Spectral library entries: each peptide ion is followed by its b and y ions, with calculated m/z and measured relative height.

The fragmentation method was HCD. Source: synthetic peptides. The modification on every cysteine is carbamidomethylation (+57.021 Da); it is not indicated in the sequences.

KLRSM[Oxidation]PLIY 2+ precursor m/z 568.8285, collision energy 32
182.081 ... 140 (y1)
295.165 ... 120 (y2)
316.681 ... 50 (b5^2)
365.207 ... 150 (b6^2)
398.287 ... 10 (b3)
408.249 ... 320 (y3)
421.749 ... 999 (b7^2)
478.292 ... 330 (b8^2)
505.302 ... 20 (y4)
632.355 ... 150 (b5)
842.492 ... 200 (b7)
895.471 ... 10 (y7)
955.576 ... 60 (b8)
1008.555 ... 10 (y8)

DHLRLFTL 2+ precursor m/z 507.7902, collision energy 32
132.102 ... 480 (y1)
233.150 ... 519 (y2)
253.093 ... 180 (b2)
261.643 ... 120 (b4^2)
318.185 ... 180 (b5^2)
366.177 ... 30 (b3)
391.719 ... 220 (b6^2)
442.243 ... 190 (b7^2)
450.277 ... 290 (y7^2)
522.278 ... 150 (b4)
635.362 ... 220 (b5)
649.403 ... 400 (y5)
762.487 ... 999 (y6)
782.431 ... 380 (b6)
883.478 ... 190 (b7)

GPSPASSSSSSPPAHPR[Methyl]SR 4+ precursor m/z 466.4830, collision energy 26
155.081 ... 60 (b2)
242.114 ... 60 (b3)
311.179 ... 200 (y8^3)
340.190 ... 20 (y9^3)
410.203 ... 30 (b5)
417.738 ... 260 (y7^2)
466.265 ... 999 (y8^2)
497.235 ... 30 (b6)
509.781 ... 270 (y9^2)
541.273 ... 60 (y16^3)
553.297 ... 270 (y10^2)
570.284 ... 20 (y17^3)
584.267 ... 30 (b7)
596.813 ... 200 (y11^2)
640.329 ... 60 (y12^2)
671.299 ... 20 (b8)
683.845 ... 20 (y13^2)
727.361 ... 40 (y14^2)
762.879 ... 30 (y15^2)

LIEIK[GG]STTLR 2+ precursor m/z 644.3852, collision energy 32
175.119 ... 320 (y1)
227.175 ... 310 (b2)
288.203 ... 110 (y2)
356.218 ... 360 (b3)
389.251 ... 70 (y3)
410.238 ... 130 (y6^2)
466.780 ... 130 (y7^2)
490.298 ... 90 (y4)
531.301 ... 100 (y8^2)
577.330 ... 460 (y5)
587.843 ... 100 (y9^2)
819.468 ... 659 (y6)
932.552 ... 440 (y7)
1061.595 ... 999 (y8)
1174.679 ... 60 (y9)

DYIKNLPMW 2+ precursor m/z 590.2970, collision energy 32
205.097 ... 999 (y1)
279.098 ... 440 (b2)
336.138 ... 290 (y2)
392.182 ... 130 (b3)
422.732 ... 40 (b7^2)
433.190 ... 549 (y3)
520.277 ... 40 (b4)
546.274 ... 90 (y4)
634.320 ... 260 (b5)
747.404 ... 799 (b6)
788.412 ... 320 (y6)
844.456 ... 80 (b7)
901.496 ... 230 (y7)
975.497 ... 290 (b8)

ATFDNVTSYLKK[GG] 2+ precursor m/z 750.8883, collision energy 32
173.092 ... 190 (b2)
261.156 ... 290 (y1)
389.251 ... 679 (y2)
435.187 ... 100 (b4)
502.335 ... 310 (y3)
549.230 ... 100 (b5)
648.299 ... 120 (b6)
664.846 ... 20 (y10^2)
665.398 ... 200 (y4)
749.346 ... 10 (b7)
752.430 ... 350 (y5)
853.478 ... 999 (y6)
952.546 ... 200 (y7)
1066.589 ... 160 (y8)
1181.616 ... 180 (y9)
1328.684 ... 80 (y10)

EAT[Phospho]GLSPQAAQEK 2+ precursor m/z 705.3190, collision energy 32
147.113 ... 50 (y1)
201.087 ... 30 (b2)
276.155 ... 60 (y2)
382.101 ... 50 (b3)
386.203 ... 140 (y7^2)
404.214 ... 90 (y3)
429.719 ... 50 (y8^2)
439.122 ... 50 (b4)
475.251 ... 160 (y4)
546.288 ... 180 (y5)
552.207 ... 10 (b5)
674.347 ... 50 (y6)
771.400 ... 989 (y7)
858.432 ... 999 (y8)
971.516 ... 100 (y9)
1028.537 ... 150 (y10)

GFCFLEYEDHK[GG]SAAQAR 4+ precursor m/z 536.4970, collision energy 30
175.119 ... 90 (y1)
205.097 ... 160 (b2)
246.156 ... 80 (y2)
365.128 ... 180 (b3)
374.215 ... 160 (y3)
423.233 ... 40 (y7^2)
445.252 ... 180 (y4)
463.888 ... 30 (y11^3)
491.762 ... 220 (y8^2)
516.289 ... 140 (y5)
544.597 ... 30 (y13^3)
549.276 ... 220 (y9^2)
593.620 ... 40 (y14^3)
603.321 ... 370 (y6)
613.797 ... 270 (y10^2)
625.280 ... 30 (b5)
646.964 ... 130 (y15^3)
695.329 ... 969 (y11^2)
759.850 ... 999 (y12^2)
816.392 ... 869 (y13^2)
845.459 ... 170 (y7)
889.926 ... 90 (y14^2)
1097.545 ... 40 (y9)

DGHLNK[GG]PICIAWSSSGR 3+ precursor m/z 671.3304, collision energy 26
175.119 ... 10 (y1)
232.140 ... 20 (y2)
310.115 ... 130 (b3)
319.172 ... 40 (y3)
340.162 ... 30 (y6^2)
390.193 ... 40 (b6^2)
406.204 ... 170 (y4)
423.199 ... 110 (b4)
432.222 ... 20 (y8^2)
438.720 ... 60 (b7^2)
493.237 ... 559 (y5)
495.262 ... 240 (b8^2)
512.237 ... 60 (y9^2)
537.242 ... 140 (b5)
575.277 ... 410 (b9^2)
617.306 ... 150 (y11^2)
631.819 ... 350 (b10^2)
667.338 ... 430 (b11^2)
679.316 ... 979 (y6)
738.375 ... 80 (y12^2)
750.353 ... 999 (y7)
760.377 ... 140 (b12^2)
779.379 ... 250 (b6)
795.396 ... 60 (y13^2)
803.893 ... 50 (b13^2)
851.938 ... 40 (y14^2)
863.437 ... 410 (y8)
920.468 ... 20 (y15^2)
989.516 ... 140 (b8)
1023.468 ... 380 (y9)
1136.552 ... 30 (y10)
1149.547 ... 60 (b9)
1233.604 ... 90 (y11)
1262.631 ... 30 (b10)
1333.668 ... 50 (b11)

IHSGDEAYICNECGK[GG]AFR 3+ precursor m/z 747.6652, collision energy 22
175.119 ... 100 (y1)
251.150 ... 500 (b2)
318.185 ... 50 (y4^2)
322.187 ... 110 (y2)
338.182 ... 70 (b3)
393.224 ... 210 (y3)
426.711 ... 90 (y6^2)
437.190 ... 80 (b8^2)
491.232 ... 40 (y7^2)
493.733 ... 60 (b9^2)
510.231 ... 40 (b5)
548.254 ... 110 (y8^2)
628.269 ... 250 (y9^2)
684.811 ... 140 (y10^2)
692.384 ... 180 (y5)
695.291 ... 130 (b12^2)
710.310 ... 669 (b7)
766.343 ... 110 (y11^2)
852.414 ... 360 (y6)
873.374 ... 519 (b8)
952.407 ... 140 (y15^2)
960.404 ... 70 (b16^2)
981.457 ... 170 (y7)
986.458 ... 380 (b9)
995.923 ... 999 (y16^2)
1033.938 ... 80 (b17^2)
1095.500 ... 270 (y8)
1146.488 ... 90 (b10)
1255.531 ... 310 (y9)
1260.531 ... 60 (b11)
1368.615 ... 60 (y10)

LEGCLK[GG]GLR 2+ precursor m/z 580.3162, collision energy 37
175.119 ... 210 (y1)
243.134 ... 200 (b2)
288.203 ... 60 (y2)
300.155 ... 50 (b3)
345.224 ... 380 (y3)
350.727 ... 20 (y5^2)
430.742 ... 40 (y6^2)
459.253 ... 20 (y7^2)
460.186 ... 10 (b4)
573.270 ... 30 (b5)
587.362 ... 290 (y4)
700.446 ... 280 (y5)
860.477 ... 180 (y6)
917.499 ... 999 (y7)
1046.541 ... 320 (y8)